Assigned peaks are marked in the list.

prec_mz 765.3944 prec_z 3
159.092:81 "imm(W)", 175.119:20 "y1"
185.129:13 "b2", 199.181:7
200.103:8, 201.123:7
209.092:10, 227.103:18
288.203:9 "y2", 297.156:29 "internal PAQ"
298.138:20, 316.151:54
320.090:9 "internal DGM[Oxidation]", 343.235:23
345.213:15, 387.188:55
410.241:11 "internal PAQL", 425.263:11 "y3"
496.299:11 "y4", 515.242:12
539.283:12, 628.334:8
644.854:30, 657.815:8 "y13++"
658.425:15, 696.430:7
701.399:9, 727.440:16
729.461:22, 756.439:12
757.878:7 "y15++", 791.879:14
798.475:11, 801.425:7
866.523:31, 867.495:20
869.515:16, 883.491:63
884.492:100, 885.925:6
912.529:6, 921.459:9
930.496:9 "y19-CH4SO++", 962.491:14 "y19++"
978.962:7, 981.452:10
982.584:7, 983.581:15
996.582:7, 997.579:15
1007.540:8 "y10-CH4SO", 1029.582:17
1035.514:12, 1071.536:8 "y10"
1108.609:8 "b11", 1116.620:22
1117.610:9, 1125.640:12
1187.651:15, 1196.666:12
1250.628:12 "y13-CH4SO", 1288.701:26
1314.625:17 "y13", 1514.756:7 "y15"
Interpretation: IAWPAQLSIGADGM[Oxidation]GNSLAHIR, probability 0.99
Mods: oxidation on M14
Formula: C100H160N30O30S
Theoretical neutral mass: 2293.1637 Da
Precursor error: -1.0 ppm
Bonds covered: 10 of 21
Source protein: NADH-quinone oxidoreductase subunit D (nuoD, Q0RRW5)
Protein's organism: Frankia alni
Neutral mass: 2293.161 Da
Residues whose order the peaks leave open: I1-A2, P4-L7, S8-I9, G10-A11, G13-L18

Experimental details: Organism of origin: Frankia alni ACN14a. Recorded for this sample: strain: ACN14a. enzyme=trypsin. Note that the instrument was Q Exactive.